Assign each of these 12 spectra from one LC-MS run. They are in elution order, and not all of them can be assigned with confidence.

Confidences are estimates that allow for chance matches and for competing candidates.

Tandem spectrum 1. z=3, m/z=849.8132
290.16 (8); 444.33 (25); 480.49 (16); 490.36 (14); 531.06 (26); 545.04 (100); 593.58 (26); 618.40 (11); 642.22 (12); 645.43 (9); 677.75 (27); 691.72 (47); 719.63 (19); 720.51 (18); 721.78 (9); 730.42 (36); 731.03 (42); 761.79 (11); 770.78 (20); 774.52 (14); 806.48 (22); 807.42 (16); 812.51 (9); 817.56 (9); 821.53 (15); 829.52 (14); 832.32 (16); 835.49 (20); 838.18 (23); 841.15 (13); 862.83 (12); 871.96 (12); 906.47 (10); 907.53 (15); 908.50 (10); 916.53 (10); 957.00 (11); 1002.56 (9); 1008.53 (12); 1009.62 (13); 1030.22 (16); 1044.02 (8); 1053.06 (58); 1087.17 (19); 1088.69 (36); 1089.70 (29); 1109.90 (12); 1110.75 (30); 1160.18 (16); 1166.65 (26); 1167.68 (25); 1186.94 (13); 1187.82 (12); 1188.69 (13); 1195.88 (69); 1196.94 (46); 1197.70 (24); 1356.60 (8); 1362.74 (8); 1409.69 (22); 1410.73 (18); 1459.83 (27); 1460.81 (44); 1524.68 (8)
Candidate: [TMT6plex]-VDTGK[TMT6plex]EPPVGTTTSTQNK[TMT6plex]
Reliability: very high, 99%
Bonds covered: 11 of 17 | Protein: Transcriptional regulator Kaiso (ZBTB33, Q86T24) | Neutral mass: 2546.418 Da
Matched peaks:
b2: 444.33
b5++: 480.49
y2: 490.36
b6++: 545.04
b7++: 593.58
y3: 618.40
b9++: 691.72
y12++: 730.42
b11++: 770.78
y5: 806.48
y6: 907.53
y6 iso1: 908.50
y15++: 1002.56
y7: 1008.53
y16++: 1053.06
b6: 1088.69
b6 iso1: 1089.70
y9: 1166.65
y11: 1362.74
y12: 1459.83

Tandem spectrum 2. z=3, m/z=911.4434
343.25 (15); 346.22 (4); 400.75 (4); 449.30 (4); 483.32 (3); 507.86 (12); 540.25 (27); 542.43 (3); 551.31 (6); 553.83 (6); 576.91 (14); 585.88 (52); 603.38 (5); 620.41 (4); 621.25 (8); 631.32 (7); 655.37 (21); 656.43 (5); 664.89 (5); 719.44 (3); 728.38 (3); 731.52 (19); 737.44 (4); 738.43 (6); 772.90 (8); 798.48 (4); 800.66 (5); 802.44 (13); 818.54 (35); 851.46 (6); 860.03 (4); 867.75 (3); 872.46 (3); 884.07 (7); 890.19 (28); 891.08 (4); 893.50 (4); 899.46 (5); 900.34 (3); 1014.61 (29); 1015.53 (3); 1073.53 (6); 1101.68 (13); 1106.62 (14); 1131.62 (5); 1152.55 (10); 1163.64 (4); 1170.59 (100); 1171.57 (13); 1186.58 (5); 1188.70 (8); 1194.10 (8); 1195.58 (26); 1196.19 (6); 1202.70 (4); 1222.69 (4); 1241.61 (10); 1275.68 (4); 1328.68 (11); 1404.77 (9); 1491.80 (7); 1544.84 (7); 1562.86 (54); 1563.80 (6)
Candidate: [TMT6plex]-IPYQSPVSSSESAPGTIM[Oxidation]N[Deamidated]GHGGGR
Reliability: very high, 98%
Bonds covered: 18 of 24 | Protein: Ubiquitin-associated protein 2 (UBAP2, Q5T6F2) | Neutral mass: 2731.308 Da
Matched peaks:
b1: 343.25
y4: 346.22
y5: 483.32
b7++: 507.86
y6: 540.25
y12-H2O++: 576.91
y12++: 585.88
b3: 603.38
y13++: 621.25
y7: 655.37
y7 iso1: 656.43
y14++: 664.89
b4: 731.52
b12-H2O++: 737.44
y8: 802.44
b5: 818.54
y18++: 860.03
b7: 1014.61
b7 iso1: 1015.53
y11: 1073.53
b8: 1101.68
y12-H2O: 1152.55
y12: 1170.59
y12 iso1: 1171.57
y24-H2O++: 1186.58
b9: 1188.70
b21++: 1194.10
y24++: 1195.58
b22++: 1222.69
y13: 1241.61
b10: 1275.68
y14: 1328.68
b11: 1404.77
b12: 1491.80
b13: 1562.86
b13 iso1: 1563.80

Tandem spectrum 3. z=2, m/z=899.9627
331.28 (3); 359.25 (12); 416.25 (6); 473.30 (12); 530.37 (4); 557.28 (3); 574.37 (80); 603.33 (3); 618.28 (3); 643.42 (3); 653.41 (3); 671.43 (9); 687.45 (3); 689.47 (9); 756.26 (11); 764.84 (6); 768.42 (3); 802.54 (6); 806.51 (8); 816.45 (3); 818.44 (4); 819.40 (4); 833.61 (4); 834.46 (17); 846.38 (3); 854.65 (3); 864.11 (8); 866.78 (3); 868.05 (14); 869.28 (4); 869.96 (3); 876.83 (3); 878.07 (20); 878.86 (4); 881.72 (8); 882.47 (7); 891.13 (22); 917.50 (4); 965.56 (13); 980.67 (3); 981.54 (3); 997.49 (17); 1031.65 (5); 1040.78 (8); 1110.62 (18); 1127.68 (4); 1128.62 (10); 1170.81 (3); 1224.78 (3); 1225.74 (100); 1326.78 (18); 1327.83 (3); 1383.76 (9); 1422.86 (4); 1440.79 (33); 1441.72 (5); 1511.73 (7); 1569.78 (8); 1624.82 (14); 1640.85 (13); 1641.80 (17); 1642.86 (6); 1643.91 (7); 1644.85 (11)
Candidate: [TMT6plex]-Q[Deamidated]GGPTYYIDTNALR
Reliability: very high, 98%
Bonds covered: 9 of 13 | Protein: Actin-like protein 6A (ACTL6A, O96019) | Neutral mass: 1797.911 Da
Matched peaks:
a1: 331.28
y3 or b1: 359.25
b2: 416.25
y4 or b3: 473.30
y5-NH3: 557.28
y5: 574.37
a5: 643.42
b5-H2O: 653.41
b5: 671.43
y6: 689.47
y7: 802.54
a6: 806.51
b6-H2O: 816.45
b6: 834.46
prec-H2O++: 891.13
y8: 965.56
b7: 997.49
b8: 1110.62
y9: 1128.62
b9: 1225.74
y11 or b10: 1326.78
y12: 1383.76
y13: 1440.79
y13 iso1: 1441.72
b12: 1511.73
b13: 1624.82

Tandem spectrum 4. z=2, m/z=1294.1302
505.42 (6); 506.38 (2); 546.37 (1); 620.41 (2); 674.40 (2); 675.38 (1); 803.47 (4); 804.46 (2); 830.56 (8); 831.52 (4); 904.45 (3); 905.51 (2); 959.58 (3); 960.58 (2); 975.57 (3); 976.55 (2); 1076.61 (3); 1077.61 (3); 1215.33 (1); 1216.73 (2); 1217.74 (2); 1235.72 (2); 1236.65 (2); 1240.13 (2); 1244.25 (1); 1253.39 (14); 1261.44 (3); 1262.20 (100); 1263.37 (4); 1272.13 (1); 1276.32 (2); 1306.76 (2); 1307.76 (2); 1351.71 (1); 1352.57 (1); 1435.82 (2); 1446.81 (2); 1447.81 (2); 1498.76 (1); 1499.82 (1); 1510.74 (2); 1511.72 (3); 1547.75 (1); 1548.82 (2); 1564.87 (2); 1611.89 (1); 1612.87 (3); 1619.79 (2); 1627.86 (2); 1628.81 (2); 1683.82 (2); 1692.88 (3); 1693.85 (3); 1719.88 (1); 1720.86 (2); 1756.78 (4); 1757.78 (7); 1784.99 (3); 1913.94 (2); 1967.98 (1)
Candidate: [TMT6plex]-MNAQETATGM[Oxidation]AFEEPIDEK[TMT6plex] via the M+1 peak
Reliability: very high, 99%
Bonds covered: 11 of 18 | Protein: 17S U2 SnRNP complex component HTATSF1 (HTATSF1, O43719) | Neutral mass: 2586.246 Da (M+1 peak)
Matched peaks:
y2: 505.42
y2 iso1: 506.38
b3: 546.37
y3: 620.41
b5: 803.47
b5 iso1: 804.46
y5: 830.56
y5 iso1: 831.52
b6: 904.45
b6 iso1: 905.51
y6: 959.58
y6 iso1: 960.58
b7: 975.57
b7 iso1: 976.55
b8: 1076.61
b8 iso1: 1077.61
y8: 1235.72
y8 iso1: 1236.65
b11: 1351.71
b12: 1498.76
b12 iso1: 1499.82
y11: 1510.74
b13: 1627.86
b13 iso1: 1628.81
b14: 1756.78

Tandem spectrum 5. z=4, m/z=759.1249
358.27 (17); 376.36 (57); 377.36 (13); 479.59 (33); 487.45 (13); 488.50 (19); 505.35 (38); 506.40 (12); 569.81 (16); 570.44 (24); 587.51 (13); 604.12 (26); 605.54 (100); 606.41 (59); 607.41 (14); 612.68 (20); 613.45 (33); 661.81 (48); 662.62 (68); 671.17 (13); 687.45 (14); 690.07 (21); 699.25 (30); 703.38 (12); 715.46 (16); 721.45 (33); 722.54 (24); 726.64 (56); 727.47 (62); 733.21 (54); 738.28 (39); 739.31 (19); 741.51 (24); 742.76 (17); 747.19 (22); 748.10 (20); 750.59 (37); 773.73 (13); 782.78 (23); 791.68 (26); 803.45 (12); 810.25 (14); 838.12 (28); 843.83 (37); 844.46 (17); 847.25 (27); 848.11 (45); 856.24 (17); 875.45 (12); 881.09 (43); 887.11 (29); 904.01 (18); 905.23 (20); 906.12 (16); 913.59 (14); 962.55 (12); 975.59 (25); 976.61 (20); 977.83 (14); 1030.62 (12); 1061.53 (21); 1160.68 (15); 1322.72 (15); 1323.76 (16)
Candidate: [TMT6plex]-GATGASTTVYAIEANGDPSGDFDTEK[TMT6plex] via the M+1 peak
Reliability: high, 85%
Other candidates: something else (very low, 15%)
Bonds covered: 11 of 25 | Protein: Chromodomain-helicase-DNA-binding protein 2 (CHD2, O14647) | Neutral mass: 3032.470 Da (M+1 peak)
Matched peaks:
b2: 358.27
y1: 376.36
y1 iso1: 377.36
y2: 505.35
y2 iso1: 506.40
b5: 587.51
b11++: 605.54
y3: 606.41
y3 iso1: 607.41
y4: 721.45
b13++: 726.64
y13++: 791.68
y14++: 856.24
b17++: 905.23
b9: 975.59
b12: 1322.72
b12 iso1: 1323.76

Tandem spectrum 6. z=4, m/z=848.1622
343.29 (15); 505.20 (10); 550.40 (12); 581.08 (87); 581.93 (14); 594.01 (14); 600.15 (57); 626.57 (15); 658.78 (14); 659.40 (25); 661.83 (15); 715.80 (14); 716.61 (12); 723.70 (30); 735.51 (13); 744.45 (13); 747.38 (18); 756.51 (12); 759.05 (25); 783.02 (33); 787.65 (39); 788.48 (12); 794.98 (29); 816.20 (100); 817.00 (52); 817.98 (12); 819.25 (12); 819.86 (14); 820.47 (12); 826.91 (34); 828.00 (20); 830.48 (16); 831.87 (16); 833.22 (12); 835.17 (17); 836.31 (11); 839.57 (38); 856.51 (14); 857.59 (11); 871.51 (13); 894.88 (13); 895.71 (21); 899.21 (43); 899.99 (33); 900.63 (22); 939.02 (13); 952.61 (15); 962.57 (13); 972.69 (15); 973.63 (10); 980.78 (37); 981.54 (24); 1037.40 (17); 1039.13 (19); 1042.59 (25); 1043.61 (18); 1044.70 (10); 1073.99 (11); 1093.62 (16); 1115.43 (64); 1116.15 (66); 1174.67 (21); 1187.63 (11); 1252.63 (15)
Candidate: [TMT6plex]-LPWETWGSGGEGN[Deamidated]SAGGAERPGPM[Oxidation]GEAEK[TMT6plex]
Reliability: moderate, 75%
Other candidates: [TMT6plex]-LPWETWGSGGEGNSAGGAERPGPM[Oxidation]GEAEK[TMT6plex] via the M+1 peak (very low, 10%); something else (very low, 15%)
Protein: DNA-binding protein RFX5 (RFX5, P48382) | Neutral mass: 3388.620 Da
Matched peaks, taking the likeliest candidate:
b1: 343.29
y2: 505.20
y9++: 581.08
b3: 626.57
y11++: 723.70
y13++: 787.65
y14++: 816.20
b5: 856.51
b15-H2O++: 871.51
y16++: 894.88
y17++: 952.61
y18++: 980.78
b6: 1042.59
b6 iso1: 1043.61
y20++: 1073.99
b20++: 1115.43
y23++: 1174.67

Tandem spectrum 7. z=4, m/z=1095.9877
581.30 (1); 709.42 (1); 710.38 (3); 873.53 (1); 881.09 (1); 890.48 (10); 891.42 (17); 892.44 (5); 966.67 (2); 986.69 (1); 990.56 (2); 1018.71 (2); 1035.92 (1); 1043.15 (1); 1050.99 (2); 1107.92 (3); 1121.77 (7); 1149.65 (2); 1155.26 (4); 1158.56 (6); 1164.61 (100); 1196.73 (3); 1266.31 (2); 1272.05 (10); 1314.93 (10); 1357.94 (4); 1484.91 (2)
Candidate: [TMT6plex]-LMDILYASEEHEGHTEEPEAEEQAHEQQPPQQ[Deamidated]EEY
Reliability: very low, 20%
Other candidates: [TMT6plex]-LMDILYASEEHEGHTEEPEAEEQAHEQQPPQ[Deamidated]QEEY (very low, 20%); [TMT6plex]-LMDILYASEEHEGHTEEPEAEEQAHEQ[Deamidated]QPPQQEEY (very low, 10%); [TMT6plex]-LMDILYASEEHEGHTEEPEAEEQ[Deamidated]AHEQQPPQQEEY (very low, 10%); something else (low, 40%)
The fragments leave the site open.
Neutral mass: 4379.922 Da
Matched peaks, taking the likeliest candidate:
y7: 891.42
y7 iso1: 892.44
b17++: 1107.92
b27+++: 1121.77
b28+++: 1164.61
b29+++: 1196.73
b31+++: 1272.05
b32+++: 1314.93
b33+++: 1357.94

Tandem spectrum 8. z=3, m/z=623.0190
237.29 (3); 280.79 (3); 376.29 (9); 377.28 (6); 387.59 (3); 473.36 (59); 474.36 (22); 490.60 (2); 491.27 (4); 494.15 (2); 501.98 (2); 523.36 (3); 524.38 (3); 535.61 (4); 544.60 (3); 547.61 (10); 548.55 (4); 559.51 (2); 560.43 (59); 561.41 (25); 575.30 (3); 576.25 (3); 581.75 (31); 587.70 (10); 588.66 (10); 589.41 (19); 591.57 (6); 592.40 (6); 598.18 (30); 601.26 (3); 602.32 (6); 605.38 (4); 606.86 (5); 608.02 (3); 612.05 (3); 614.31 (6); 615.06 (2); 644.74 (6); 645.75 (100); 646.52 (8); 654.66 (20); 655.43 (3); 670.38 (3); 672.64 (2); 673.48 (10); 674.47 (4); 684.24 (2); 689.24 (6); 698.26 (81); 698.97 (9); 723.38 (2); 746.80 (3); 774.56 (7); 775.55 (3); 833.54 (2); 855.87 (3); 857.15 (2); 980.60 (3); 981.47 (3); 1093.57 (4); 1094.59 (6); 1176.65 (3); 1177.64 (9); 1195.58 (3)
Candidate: EPVYLSGYGVELAIK[TMT6plex]
Reliability: low, 40%
Other candidates: something else (low, 60%)
Neutral mass: 1866.035 Da
Matched peaks:
y1: 376.29
y3: 560.43
b11++: 598.18
b5: 602.32
b12-H2O++: 645.75
b12++: 654.66
y4: 673.48
y4 iso1: 674.47
b6: 689.24

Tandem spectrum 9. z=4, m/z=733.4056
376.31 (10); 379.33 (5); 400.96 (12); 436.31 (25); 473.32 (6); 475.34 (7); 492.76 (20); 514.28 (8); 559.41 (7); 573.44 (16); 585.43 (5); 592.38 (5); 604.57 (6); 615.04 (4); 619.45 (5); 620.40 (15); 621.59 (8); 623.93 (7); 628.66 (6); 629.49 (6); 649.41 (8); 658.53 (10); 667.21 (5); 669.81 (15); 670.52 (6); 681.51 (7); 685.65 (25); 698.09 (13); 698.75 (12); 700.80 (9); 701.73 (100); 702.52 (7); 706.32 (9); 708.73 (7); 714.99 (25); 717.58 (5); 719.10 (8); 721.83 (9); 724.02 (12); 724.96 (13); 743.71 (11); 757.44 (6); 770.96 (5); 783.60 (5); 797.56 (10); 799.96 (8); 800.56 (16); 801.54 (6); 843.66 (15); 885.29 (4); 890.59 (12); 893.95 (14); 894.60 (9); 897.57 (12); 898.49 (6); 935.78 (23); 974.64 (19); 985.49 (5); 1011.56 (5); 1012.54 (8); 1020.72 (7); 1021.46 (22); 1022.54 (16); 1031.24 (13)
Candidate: [TMT6plex]-GNYGRLGHGSSEDEAIPMLVAGLK[TMT6plex] via the M+1 peak
Reliability: low, 45%
Other candidates: something else (low, 55%)
Neutral mass: 2929.593 Da (M+1 peak)
Matched peaks:
y1: 376.31
b11++: 658.53
y12++: 743.71
b6: 890.59
b17++: 985.49
y18++: 1020.72

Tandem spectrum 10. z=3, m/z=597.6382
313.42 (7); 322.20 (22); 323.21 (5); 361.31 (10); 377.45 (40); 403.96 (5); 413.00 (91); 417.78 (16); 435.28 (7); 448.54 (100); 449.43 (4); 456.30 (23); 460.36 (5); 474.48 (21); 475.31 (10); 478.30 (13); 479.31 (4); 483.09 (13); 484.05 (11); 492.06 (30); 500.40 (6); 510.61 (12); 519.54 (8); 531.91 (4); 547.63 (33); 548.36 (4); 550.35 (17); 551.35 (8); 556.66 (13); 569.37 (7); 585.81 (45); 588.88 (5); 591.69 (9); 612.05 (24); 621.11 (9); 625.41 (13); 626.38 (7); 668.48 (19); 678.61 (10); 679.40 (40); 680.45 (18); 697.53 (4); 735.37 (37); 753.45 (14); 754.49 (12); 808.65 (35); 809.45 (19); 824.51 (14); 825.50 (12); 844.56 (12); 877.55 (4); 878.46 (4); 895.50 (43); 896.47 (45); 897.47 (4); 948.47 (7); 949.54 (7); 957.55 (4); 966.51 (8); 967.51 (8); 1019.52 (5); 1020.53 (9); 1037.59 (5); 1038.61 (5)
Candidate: [TMT6plex]-TFFQAASEEDIFR via the M+1 peak
Reliability: very high, 98%
Bonds covered: 10 of 12 | Protein: DNA-directed DNA/RNA polymerase mu (POLM, Q9NP87) | Neutral mass: 1789.893 Da (M+1 peak)
Matched peaks:
y2: 322.20
b4++: 377.45
b5++: 413.00
y3: 435.28
b6++ or y7++: 448.54
b2-H2O: 460.36
b2: 478.30
b2 iso1: 479.31
b7++: 492.06
y9++: 519.54
y4: 550.35
y4 iso1: 551.35
b8++: 556.66
prec-H2O+++: 591.69
b9-H2O++: 612.05
b9++: 621.11
b3: 625.41
b3 iso1: 626.38
b10++: 678.61
y5: 679.40
y5 iso1: 680.45
b4: 753.45
b12++: 808.65
b5: 824.51
y7 or b6: 895.50
y8-H2O: 948.47
y8: 966.51
y9-H2O: 1019.52
y9-NH3: 1020.53
y9: 1037.59

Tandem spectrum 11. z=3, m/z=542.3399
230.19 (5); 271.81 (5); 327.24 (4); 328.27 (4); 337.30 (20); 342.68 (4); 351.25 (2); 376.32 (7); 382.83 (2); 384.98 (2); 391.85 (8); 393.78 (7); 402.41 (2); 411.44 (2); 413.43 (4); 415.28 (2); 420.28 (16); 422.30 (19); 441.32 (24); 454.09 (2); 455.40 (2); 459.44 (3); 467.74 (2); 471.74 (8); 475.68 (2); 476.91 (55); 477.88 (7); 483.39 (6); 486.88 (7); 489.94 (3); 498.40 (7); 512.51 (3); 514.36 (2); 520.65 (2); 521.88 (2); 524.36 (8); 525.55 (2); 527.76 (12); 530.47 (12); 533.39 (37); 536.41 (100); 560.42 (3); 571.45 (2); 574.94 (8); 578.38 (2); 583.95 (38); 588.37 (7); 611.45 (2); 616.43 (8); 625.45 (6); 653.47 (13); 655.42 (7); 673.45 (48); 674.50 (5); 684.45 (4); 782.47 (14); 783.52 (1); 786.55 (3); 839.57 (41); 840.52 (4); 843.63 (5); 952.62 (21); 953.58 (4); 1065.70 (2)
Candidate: [TMT6plex]-GPVGLEGLLTT[Dehydrated]K[TMT6plex]
Reliability: high, 85%
Other candidates: something else (very low, 15%)
Bonds covered: 8 of 11 | Protein: Delta-1-pyrroline-5-carboxylate synthase (ALDH18A1, P54886) | Neutral mass: 1623.998 Da
Matched peaks:
y2++: 230.19
y4++: 337.30
y1: 376.32
b6++: 391.85
y5++: 393.78
b7++: 420.28
y6++: 422.30
y2-H2O: 441.32
y2: 459.44
b8++: 476.91
b3: 483.39
y7++: 486.88
b9-H2O++: 524.36
b9++: 533.39
prec-H2O+++: 536.41
y3: 560.42
b10-H2O++: 574.94
b10++: 583.95
b11-H2O++: 616.43
b5: 653.47
y4-H2O: 655.42
y4: 673.45
y4 iso1: 674.50
b6: 782.47
b6 iso1: 783.52
y5: 786.55
b7: 839.57
b7 iso1: 840.52
y6: 843.63
b8: 952.62
b8 iso1: 953.58
b9: 1065.70

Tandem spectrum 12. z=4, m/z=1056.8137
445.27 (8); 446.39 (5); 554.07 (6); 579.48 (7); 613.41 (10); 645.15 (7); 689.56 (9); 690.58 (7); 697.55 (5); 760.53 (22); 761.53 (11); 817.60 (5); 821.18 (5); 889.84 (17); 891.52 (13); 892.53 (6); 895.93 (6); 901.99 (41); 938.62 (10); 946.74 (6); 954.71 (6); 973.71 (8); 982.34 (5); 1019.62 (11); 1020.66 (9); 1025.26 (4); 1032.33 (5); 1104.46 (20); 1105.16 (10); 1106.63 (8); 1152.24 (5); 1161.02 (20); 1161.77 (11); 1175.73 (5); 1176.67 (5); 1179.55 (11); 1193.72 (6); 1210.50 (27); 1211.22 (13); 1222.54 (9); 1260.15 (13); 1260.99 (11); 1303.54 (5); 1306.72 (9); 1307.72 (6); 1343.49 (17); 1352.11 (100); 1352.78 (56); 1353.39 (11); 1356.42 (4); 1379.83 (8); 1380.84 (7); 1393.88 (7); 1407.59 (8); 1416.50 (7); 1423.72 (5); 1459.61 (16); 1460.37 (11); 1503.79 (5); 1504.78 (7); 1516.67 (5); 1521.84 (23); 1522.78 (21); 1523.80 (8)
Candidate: [TMT6plex]-SQPAFMQSSLSQPSVVLSGTAIHN[Deamidated]FPTVQHQELAK[TMT6plex]
Reliability: moderate, 75%
Other candidates: [TMT6plex]-SQPAFMQSSLSQPSVVLSGTAIHNFPTVQ[Deamidated]HQELAK[TMT6plex] (very low, 10%); something else (very low, 15%)
The fragments leave the site open.
Protein: Protein PRRC2C (PRRC2C, Q9Y520) | Neutral mass: 4223.226 Da
Matched peaks, taking the likeliest candidate:
b2: 445.27
b4: 613.41
y4: 689.56
b5: 760.53
b5 iso1: 761.53
y5: 817.60
b6: 891.52
b6 iso1: 892.53
y23+++: 901.99
y14++: 946.74
y6: 954.71
y25+++: 973.71
y15++: 982.34
b7: 1019.62
y18++: 1104.46
b8: 1106.63
y19-H2O++: 1152.24
y19++: 1161.02
b9-H2O: 1175.73
b9-NH3: 1176.67
b31+++: 1179.55
b9: 1193.72
b32+++ or y32-H2O+++: 1222.54
y21++ or b33+++: 1260.15
b10: 1306.72
b10 iso1: 1307.72
y23-H2O++: 1343.49
y23++: 1352.11
y10: 1379.83
y10 iso1: 1380.84
b11: 1393.88
y24++: 1416.50
b12-H2O: 1503.79
b12-NH3: 1504.78
y26++: 1516.67
b12: 1521.84
b12 iso1: 1522.78

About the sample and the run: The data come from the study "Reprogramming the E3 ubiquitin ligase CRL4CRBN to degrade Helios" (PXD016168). Source organism: Homo sapiens. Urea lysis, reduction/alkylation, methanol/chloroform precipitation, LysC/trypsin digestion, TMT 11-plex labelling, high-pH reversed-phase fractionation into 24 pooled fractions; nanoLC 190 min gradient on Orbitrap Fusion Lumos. The sample: run type: fraction series; strain: Jurkat; material: cells; health: T-cell acute lymphoblastic leukemia cell line; time: 4 hours; tmt channels: vehicle (DMSO) x3, ALV1 1 µM, ALV2 1 µM; fraction: 10. Proteins were subjected to digestion with trypsin. Acquisition details: instrument Orbitrap Fusion Lumos, fragmentation CID. Fragments were measured at unit resolution, so match them within 0.5 m/z.